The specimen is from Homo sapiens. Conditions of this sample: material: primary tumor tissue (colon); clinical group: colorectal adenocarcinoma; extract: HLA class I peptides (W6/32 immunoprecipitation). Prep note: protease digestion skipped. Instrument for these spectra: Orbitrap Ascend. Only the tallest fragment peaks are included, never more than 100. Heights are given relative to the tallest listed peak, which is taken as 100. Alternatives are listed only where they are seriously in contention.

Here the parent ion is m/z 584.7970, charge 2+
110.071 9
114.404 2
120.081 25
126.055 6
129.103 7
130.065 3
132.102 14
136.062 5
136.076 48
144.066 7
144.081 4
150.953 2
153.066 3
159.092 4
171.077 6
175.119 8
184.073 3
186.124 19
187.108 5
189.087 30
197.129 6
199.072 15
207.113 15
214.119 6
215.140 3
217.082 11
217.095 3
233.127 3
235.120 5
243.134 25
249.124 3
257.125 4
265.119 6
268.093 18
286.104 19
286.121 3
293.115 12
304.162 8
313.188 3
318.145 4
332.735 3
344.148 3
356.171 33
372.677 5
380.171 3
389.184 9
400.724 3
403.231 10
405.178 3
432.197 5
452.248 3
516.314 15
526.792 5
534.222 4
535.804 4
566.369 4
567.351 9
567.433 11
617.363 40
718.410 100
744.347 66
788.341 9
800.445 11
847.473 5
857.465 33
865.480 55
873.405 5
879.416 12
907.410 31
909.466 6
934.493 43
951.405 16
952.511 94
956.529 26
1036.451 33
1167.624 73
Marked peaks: 175.119: y1 +R, 304.162: y2 +E, 403.231: y3 +V, 516.314: y4 +L, 617.363: y5 +T, 718.410: y6 +T, 865.480: y7 +F, 952.511: y8 +S, 217.082: b2 +DT, 847.473: y7-H2O, 934.493: y8-H2O, 199.072: b2-H2O, 286.104: b3-H2O, 534.222: b5-H2O, 189.087: a2, 197.129: internal-TL-H2O, 215.140: internal-TL, 249.124: internal-FT, 120.081: immonium F
Rank 1: DTSFTTLVER [99%]
PTMs: none | Calculated mass: 1167.5772 Da | Intensity explained: 42% | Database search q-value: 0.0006 | Protein: Glutamine--fructose-6-phosphate aminotransferase [isomerizing] 1 (GFPT1, Q06210) | Protein positions: 167-176 | Precursor neutral mass: 1167.579 Da | Order not fixed by the main ion series: D1-T2